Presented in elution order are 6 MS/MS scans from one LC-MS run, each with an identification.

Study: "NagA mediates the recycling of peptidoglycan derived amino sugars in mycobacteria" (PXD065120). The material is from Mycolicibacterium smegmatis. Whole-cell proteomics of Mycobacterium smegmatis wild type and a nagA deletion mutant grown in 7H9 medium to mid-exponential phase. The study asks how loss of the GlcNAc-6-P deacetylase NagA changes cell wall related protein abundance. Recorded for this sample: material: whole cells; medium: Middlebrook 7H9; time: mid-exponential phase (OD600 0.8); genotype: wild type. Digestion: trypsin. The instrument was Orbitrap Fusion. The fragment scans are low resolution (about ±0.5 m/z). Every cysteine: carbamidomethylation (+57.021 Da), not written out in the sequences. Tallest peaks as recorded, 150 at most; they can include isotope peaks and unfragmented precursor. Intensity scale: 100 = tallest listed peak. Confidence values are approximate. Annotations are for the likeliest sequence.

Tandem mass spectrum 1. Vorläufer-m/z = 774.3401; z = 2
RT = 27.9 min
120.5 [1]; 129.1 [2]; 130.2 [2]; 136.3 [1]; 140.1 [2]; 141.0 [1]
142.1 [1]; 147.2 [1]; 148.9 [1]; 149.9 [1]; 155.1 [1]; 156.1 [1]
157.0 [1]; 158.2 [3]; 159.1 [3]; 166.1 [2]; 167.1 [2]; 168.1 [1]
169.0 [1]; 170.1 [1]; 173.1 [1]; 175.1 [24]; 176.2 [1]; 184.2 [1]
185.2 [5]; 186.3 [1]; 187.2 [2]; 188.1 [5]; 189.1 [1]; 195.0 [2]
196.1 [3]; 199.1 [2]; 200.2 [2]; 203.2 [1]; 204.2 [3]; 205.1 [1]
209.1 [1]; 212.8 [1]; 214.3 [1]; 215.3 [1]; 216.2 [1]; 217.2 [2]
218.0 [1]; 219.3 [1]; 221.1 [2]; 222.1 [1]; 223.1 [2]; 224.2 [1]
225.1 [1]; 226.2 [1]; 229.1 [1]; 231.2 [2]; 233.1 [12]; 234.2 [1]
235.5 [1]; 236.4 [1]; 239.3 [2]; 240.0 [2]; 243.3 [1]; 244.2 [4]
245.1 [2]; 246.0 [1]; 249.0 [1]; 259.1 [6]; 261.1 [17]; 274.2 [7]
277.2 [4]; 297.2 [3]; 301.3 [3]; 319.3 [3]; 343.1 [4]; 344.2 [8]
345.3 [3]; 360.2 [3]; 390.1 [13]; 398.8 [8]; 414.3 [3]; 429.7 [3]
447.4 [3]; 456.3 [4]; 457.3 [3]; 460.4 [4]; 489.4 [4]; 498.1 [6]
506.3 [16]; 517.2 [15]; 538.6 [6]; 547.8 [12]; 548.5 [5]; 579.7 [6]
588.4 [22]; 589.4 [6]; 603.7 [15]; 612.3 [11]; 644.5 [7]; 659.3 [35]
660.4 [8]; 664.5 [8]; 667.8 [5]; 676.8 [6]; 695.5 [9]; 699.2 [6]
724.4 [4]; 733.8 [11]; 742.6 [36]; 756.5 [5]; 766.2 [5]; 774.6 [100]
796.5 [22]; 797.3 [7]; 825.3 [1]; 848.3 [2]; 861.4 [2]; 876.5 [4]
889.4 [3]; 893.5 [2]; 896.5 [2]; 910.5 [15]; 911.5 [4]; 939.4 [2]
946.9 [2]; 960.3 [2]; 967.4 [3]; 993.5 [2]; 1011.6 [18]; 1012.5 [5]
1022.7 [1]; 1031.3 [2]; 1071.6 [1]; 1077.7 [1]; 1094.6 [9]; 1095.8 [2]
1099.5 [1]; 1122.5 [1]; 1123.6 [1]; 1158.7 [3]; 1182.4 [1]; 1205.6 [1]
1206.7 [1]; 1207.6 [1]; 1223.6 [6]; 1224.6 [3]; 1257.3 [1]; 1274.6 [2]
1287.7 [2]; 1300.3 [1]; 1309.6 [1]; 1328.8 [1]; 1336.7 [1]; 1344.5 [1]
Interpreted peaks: y6+ at 659.3, y1+ at 175.1, y7+ at 796.5, y5+ at 588.4, y9+ at 1011.6, b2+ at 261.1, y9++ at 506.3, y4+ at 517.2, y8+ at 910.5, b3+ at 390.1, a2+ at 233.1, y7++ at 398.8, y6+ M+1 at 660.4, y7+ M+1 at 797.3, y11++ at 644.5, y2+ at 274.2, y5+ M+1 at 589.4, y9+ M+1 at 1012.5, y8+ M+1 at 911.5, y3+ at 460.4, b7+ at 889.4, y1-NH3+ at 158.2, y8-NH3+ at 893.5, b9+ at 1031.3, a7+ at 861.4, y9-H2O+ at 993.5, b8+ at 960.3, b11+ at 1274.6
Assignment: MEEM[+15.9949]TNHAAGWVR - 99%
Protein's organism: Mycolicibacterium smegmatis | Precursor neutral mass: 1546.666 Da | Order not fixed by the main ion series: M1-E2

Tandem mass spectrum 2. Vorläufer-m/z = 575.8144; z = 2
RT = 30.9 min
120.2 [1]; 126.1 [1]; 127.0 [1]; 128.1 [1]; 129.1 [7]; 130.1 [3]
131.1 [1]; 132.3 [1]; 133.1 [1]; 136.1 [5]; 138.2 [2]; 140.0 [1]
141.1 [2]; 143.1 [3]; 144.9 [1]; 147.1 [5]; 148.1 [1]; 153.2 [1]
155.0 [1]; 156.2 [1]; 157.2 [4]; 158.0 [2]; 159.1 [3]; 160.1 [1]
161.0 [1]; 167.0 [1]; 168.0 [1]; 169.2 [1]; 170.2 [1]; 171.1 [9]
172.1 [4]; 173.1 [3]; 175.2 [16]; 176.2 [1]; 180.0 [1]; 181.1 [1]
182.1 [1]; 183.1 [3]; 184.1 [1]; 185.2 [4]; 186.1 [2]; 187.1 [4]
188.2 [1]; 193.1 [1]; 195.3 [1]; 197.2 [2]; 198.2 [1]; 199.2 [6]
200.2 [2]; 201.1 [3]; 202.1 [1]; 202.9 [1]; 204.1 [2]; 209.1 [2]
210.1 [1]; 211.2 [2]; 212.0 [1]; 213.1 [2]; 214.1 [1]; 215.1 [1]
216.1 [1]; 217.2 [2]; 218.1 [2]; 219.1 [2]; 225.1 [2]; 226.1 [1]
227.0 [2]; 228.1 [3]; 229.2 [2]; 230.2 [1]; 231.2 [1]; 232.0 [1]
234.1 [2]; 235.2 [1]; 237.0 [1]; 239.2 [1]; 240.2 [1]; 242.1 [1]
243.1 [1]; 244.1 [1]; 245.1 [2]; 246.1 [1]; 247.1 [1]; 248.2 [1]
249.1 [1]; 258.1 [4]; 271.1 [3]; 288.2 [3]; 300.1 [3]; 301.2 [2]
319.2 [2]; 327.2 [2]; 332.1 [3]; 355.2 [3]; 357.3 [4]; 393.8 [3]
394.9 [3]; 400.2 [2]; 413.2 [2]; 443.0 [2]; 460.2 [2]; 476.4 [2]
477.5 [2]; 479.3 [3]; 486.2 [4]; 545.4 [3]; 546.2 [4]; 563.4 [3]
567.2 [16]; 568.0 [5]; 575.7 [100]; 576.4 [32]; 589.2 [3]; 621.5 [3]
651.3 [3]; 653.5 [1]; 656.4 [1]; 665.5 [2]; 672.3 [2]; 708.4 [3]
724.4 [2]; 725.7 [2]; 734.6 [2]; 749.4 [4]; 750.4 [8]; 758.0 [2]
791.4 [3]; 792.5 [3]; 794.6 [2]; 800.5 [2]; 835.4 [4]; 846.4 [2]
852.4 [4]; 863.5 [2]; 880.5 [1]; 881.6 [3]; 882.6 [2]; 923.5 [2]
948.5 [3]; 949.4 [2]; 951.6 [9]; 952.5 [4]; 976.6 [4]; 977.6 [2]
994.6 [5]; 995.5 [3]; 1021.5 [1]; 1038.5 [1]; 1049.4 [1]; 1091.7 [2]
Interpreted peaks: y1+ at 175.2, precursor-H2O++ at 567.2, b6+ at 750.4, a1+ at 129.1, imm Y at 136.1, y8+ at 994.6, b3+ at 357.3, b8+ at 976.6, y1-H2O+ at 157.2, b4+ at 486.2, b2+ at 228.1, y2+ at 288.2, y8+ M+1 at 995.5, b2-NH3+ at 211.2, y6+ at 794.6, b7+ at 863.5, b8+ M+1 at 977.6, y5+ at 665.5, y7+ at 923.5
Assignment: RAEETYLLR - 99%
Precursor neutral mass: 1149.614 Da | Order not fixed by the main ion series: T5-Y6

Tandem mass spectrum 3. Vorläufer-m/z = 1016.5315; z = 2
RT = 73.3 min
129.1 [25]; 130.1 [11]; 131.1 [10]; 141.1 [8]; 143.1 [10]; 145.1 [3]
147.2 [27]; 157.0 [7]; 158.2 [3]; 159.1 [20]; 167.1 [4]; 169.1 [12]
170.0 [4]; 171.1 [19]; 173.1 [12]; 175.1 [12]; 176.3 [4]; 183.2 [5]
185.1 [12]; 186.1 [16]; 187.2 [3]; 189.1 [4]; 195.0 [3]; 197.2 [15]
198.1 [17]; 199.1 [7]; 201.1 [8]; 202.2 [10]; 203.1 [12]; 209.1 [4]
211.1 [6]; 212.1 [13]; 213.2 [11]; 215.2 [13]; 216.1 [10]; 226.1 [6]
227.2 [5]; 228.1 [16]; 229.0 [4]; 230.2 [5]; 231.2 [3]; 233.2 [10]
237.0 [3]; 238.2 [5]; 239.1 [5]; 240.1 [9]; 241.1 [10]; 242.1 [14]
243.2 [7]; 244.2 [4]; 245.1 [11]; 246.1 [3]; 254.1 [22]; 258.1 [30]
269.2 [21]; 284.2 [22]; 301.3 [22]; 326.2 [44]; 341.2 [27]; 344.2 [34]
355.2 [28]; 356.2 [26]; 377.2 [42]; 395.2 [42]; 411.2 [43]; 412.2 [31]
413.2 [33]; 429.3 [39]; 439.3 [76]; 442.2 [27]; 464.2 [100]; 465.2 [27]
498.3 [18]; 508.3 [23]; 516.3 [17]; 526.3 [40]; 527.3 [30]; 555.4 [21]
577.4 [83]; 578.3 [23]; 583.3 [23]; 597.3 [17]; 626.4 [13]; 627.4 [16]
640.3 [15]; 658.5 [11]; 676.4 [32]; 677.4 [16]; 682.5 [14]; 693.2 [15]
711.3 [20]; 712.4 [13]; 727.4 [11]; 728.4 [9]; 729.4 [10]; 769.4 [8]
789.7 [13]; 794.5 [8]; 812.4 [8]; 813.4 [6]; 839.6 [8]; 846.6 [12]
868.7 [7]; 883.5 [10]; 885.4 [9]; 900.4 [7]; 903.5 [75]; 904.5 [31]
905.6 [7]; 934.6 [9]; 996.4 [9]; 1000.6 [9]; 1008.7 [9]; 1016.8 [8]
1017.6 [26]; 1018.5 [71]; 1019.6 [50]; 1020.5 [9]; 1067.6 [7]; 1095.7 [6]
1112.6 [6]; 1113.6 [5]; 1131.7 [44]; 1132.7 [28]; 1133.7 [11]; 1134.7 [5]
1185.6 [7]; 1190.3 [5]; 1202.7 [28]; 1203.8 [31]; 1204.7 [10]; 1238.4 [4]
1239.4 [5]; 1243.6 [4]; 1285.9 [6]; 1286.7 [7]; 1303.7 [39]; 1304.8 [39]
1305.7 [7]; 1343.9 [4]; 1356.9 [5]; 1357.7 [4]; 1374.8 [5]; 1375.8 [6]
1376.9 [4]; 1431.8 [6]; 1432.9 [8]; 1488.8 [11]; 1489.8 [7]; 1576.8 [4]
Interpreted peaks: y4+ at 464.2, y5+ at 577.4, b6-H2O+ at 439.3, y9+ at 903.5, y10+ at 1018.5, y10+ M+1 at 1019.6, y11+ at 1131.7, b5-H2O+ at 326.2, y3+ at 377.2, b7-H2O+ at 526.3, a6+ at 429.3, y13+ at 1303.7, y13+ M+1 at 1304.8, b5+ at 344.2, y6+ at 676.4, y9+ M+1 at 904.5, y2-H2O+ at 258.1, y11+ M+1 at 1132.7, y12+ at 1202.7, y4+ M+1 at 465.2, y1+ at 147.2, b2+ or y1-H2O+ at 129.1, y5+ M+1 at 578.3, b8-H2O+ at 583.3, b4-H2O+ at 269.2, b10-H2O+ at 711.3, a7+ at 516.3, y6+ M+1 at 677.4, b3+ at 186.1, b9-H2O+ at 640.3, y8+ at 846.6, y16+ at 1488.8, b9+ or y6-H2O+ at 658.5, b12-H2O+ at 883.5, b10+ at 729.4, b11-H2O+ at 812.4, y16+ M+1 at 1489.8, y12-NH3+ at 1185.6, y13-NH3+ at 1286.7, y15+ at 1431.8, y14+ at 1374.8, b16+ at 1243.6
Assignment: GAGTGLSGGATAIDGGLVLSTEK - 99%
Protein's organism: Mycolicibacterium smegmatis | Precursor neutral mass: 2031.048 Da | Order not fixed by the main ion series: G1-G3, T4-G5, L6-S7, T21-E22

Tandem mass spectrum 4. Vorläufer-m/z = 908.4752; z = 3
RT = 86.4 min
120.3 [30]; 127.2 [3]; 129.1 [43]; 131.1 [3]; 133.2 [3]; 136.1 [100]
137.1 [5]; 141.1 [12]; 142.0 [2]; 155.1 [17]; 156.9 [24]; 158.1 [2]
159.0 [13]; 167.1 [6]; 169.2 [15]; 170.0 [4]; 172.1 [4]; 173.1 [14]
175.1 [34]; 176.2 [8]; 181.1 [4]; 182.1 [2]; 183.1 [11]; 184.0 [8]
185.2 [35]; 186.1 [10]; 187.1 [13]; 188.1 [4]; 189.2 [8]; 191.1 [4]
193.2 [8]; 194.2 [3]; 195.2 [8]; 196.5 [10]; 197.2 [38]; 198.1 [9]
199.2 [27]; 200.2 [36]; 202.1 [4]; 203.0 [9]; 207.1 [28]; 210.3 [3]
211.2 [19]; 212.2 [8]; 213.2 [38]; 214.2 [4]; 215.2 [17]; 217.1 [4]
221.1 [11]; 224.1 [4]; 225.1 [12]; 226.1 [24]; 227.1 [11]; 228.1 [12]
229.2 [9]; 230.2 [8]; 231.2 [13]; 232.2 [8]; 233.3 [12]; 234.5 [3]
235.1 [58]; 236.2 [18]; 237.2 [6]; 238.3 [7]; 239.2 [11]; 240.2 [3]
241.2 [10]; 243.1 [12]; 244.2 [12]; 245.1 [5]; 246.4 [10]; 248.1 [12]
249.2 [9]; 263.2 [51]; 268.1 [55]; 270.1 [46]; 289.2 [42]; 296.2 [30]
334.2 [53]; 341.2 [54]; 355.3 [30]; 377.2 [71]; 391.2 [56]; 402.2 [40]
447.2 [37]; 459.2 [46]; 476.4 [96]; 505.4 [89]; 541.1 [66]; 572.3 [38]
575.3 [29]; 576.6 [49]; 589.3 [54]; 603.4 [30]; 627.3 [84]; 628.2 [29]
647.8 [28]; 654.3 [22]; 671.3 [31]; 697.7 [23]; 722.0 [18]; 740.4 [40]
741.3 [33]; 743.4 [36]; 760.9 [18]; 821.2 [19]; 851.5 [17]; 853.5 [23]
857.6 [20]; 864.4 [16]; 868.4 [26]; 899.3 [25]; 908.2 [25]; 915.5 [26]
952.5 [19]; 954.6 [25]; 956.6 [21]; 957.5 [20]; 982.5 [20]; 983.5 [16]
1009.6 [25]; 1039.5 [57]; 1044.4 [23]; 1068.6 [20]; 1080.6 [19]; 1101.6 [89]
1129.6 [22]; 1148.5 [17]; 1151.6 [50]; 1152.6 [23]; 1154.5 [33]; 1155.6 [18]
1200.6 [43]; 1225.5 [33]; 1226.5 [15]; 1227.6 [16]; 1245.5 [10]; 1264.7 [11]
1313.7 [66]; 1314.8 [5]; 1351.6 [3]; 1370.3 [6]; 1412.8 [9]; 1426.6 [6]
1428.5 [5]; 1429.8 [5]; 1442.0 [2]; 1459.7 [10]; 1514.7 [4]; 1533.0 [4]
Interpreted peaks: b11++ at 505.4, y6+ at 627.3, b12++ at 541.1, y10+ at 1039.5, b13+ at 1151.6, b13++ at 576.6, y2+ at 289.2, y7+ at 740.4, b6+ at 572.3, y1+ at 175.1, y12+ at 1225.5, y11+ at 1154.5, imm F at 120.3, y6+ M+1 at 628.2, b11+ at 1009.6, b13+ M+1 at 1152.6, y8+ at 853.5, y9+ at 982.5, b12+ at 1080.6, b10+ at 952.5, y11+ M+1 at 1155.6, y12+ M+1 at 1226.5, b14+ at 1264.7, y14+ at 1459.7
Assignment: KGLSEGGIPIGAALFSADGELLGSGHNR - 99%
Precursor neutral mass: 2722.404 Da | Order not fixed by the main ion series: K1-G6, G7-I10, F15-S16, G23-H26

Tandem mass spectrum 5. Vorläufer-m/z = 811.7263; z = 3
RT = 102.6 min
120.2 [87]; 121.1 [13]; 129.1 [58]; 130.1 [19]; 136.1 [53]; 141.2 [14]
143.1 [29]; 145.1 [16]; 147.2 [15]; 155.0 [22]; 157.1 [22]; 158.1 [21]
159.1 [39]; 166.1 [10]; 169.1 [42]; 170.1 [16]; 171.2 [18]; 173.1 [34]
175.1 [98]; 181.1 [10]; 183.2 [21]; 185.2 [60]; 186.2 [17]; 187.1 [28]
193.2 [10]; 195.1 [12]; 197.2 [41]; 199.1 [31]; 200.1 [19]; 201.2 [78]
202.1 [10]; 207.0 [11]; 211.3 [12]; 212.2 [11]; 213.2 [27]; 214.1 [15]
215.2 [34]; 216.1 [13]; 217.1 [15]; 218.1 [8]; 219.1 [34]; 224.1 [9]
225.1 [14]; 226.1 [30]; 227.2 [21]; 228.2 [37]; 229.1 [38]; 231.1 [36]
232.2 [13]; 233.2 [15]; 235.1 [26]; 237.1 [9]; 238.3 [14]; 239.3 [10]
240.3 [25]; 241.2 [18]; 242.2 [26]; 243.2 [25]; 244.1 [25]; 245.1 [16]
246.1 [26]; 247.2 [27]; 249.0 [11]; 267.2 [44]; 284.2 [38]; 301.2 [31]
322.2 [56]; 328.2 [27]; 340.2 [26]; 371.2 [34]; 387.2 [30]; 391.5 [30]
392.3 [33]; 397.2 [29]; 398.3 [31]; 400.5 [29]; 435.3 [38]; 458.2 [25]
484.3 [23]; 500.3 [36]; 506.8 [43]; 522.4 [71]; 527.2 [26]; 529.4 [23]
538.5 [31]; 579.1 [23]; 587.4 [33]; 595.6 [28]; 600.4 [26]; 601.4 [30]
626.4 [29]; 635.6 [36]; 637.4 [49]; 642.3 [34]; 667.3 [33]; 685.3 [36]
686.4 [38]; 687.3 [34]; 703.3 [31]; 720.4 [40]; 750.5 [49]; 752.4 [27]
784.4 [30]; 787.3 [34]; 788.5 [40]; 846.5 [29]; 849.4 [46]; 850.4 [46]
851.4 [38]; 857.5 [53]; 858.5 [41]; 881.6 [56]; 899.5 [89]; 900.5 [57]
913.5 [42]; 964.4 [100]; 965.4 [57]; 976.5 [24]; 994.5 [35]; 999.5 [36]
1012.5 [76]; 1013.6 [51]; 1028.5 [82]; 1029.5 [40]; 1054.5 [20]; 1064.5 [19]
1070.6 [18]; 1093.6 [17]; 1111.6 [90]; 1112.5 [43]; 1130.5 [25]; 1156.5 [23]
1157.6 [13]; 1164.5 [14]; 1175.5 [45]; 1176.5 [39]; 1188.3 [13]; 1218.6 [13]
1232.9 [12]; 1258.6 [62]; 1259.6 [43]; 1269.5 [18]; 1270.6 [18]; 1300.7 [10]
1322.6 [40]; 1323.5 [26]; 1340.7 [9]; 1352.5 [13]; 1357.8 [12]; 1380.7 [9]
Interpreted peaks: y1+ at 175.1, b11+ at 1111.6, b9+ at 899.5, imm F at 120.2, y8+ at 1028.5, b10+ at 1012.5, y4+ at 522.4, b9+ M+1 at 900.5, y2+ at 322.2, b10+ M+1 at 1013.6, y5+ at 637.4, y9+ at 1175.5, b10++ at 506.8, b11+ M+1 at 1112.5, y7+ at 913.5, y8+ M+1 at 1029.5, y10+ at 1322.6, y9+ M+1 at 1176.5, y3+ at 435.3, b7+ at 703.3, b4-H2O+ at 398.3, a3+ at 301.2, y6+ at 784.4, y10+ M+1 at 1323.5, b5-H2O+ at 527.2, b20++ at 1130.5, y1-H2O+ at 157.1, b11-H2O+ at 1093.6
Assignment: EKASEGTPVIVFFDEM[+15.9949]DSIFR - 99%
Protein's organism: Mycolicibacterium smegmatis | Precursor neutral mass: 2432.157 Da | Order not fixed by the main ion series: E1-T7, P8-V9

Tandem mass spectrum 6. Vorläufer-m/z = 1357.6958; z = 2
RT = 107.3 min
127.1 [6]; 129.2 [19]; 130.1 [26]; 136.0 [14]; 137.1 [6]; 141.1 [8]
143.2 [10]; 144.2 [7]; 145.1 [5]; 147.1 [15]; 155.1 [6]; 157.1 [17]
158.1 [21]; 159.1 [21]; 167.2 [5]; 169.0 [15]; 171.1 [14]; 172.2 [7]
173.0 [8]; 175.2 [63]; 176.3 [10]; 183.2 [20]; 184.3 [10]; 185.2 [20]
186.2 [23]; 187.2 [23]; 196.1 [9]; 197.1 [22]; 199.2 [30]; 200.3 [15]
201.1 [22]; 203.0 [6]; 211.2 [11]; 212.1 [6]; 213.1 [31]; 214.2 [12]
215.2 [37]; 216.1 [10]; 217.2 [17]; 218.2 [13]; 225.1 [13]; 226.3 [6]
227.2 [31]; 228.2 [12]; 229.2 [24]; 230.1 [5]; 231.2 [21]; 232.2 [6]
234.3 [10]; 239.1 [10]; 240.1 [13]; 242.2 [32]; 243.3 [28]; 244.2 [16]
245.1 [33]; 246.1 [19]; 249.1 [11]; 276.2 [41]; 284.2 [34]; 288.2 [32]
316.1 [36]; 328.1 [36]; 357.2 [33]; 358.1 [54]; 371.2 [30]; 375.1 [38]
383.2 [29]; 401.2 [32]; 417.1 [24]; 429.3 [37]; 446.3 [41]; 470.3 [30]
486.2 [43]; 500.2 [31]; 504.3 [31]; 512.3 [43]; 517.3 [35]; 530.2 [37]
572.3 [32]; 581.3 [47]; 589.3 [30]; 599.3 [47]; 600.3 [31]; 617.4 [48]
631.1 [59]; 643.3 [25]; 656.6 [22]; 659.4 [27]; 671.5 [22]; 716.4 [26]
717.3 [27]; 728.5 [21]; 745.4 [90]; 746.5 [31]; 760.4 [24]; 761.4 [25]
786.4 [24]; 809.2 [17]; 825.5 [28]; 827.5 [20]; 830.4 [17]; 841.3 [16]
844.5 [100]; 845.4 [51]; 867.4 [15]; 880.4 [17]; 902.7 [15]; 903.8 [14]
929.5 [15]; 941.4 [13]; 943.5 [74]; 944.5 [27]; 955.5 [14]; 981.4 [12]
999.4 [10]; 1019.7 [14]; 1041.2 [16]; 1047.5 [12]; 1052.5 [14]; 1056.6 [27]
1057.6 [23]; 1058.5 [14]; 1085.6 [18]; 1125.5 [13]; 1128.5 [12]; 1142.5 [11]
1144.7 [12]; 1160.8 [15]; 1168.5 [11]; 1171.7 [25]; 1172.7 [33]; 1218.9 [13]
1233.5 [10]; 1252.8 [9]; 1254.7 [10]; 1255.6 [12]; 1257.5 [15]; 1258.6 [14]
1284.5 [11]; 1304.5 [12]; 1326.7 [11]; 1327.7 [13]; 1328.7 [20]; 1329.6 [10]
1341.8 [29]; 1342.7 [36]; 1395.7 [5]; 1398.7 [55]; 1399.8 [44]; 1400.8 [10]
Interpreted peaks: y8+ at 844.5, y7+ at 745.4, y9+ at 943.5, y1+ at 175.2, y14+ at 1398.7, b6+ at 617.4, b6-H2O+ at 599.3, y14+ M+1 at 1399.8, b5-H2O+ at 486.2, y2+ at 276.2, y4+ at 446.3, b4+ at 375.1, y5+ at 517.3, b4-H2O+ at 357.2, b3-H2O+ at 242.2, b5+ at 504.3, y7+ M+1 at 746.5, a6+ at 589.3, y13+ at 1341.8, y10+ at 1056.6, y9+ M+1 at 944.5, b7+ at 716.4, y11+ at 1171.7, y10+ M+1 at 1057.6, y13++ at 671.5, y1-NH3+ at 158.1, b2-H2O+ at 171.1, b11-H2O+ at 1128.5, b10-H2O+ at 999.4
Assignment: STADELVETAEGLGGLDIVVNNAGITR - 99%
Protein's organism: Mycolicibacterium smegmatis | Precursor neutral mass: 2713.377 Da | Order not fixed by the main ion series: S1-D4, E8-L13, G15-L16, G24-I25